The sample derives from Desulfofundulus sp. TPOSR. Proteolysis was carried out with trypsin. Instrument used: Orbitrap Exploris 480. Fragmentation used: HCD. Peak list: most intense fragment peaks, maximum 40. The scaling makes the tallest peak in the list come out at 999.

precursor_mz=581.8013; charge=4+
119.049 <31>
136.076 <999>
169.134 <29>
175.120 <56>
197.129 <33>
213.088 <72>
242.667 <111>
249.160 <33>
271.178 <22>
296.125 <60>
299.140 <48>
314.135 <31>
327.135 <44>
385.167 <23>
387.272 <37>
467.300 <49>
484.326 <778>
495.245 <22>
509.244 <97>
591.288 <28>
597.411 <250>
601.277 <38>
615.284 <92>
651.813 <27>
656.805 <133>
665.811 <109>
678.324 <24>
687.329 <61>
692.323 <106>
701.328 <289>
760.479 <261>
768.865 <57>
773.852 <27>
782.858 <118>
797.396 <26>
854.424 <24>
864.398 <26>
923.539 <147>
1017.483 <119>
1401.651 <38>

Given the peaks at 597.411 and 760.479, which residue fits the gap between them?
A gap of 163.068 fits tyrosine (Y), residue mass 163.063.

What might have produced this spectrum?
{"YGKDHPVGYPDTAYYLPVIR": "near certain, 99%"}

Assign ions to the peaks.
- 136.076: imm. Y
- 484.326: y4+
- 701.328: b13++
- 760.479: y6+
- 597.411: y5+
- 923.539: y7+
- 656.805: b12-H2O++
- 1017.483: b9+
- 782.858: b14++
- 242.667: y4++
- 665.811: b12++
- 692.323: b13-H2O++
- 509.244: b9++
- 615.284: b11++
- 213.088: int PD
- 296.125: int PDT-H2O
- 175.120: y1+
- 467.300: y4-NH3+
- 299.140: int YY-CO
- 327.135: int YY
- 601.277: b5+
- 1401.651: b13+
- 387.272: y3+
- 197.129: int PV
- 314.135: int PDT
- 169.134: int PV-CO
- 773.852: b14-H2O++
- 797.396: b7+
- 864.398: b15++
- 854.424: b8+
- 271.178: y2-NH3+

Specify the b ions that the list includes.
b5, b7, b8, b9, b11, b12, b13, b14 and b15.

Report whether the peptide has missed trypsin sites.
Total missed: 1 (after K3).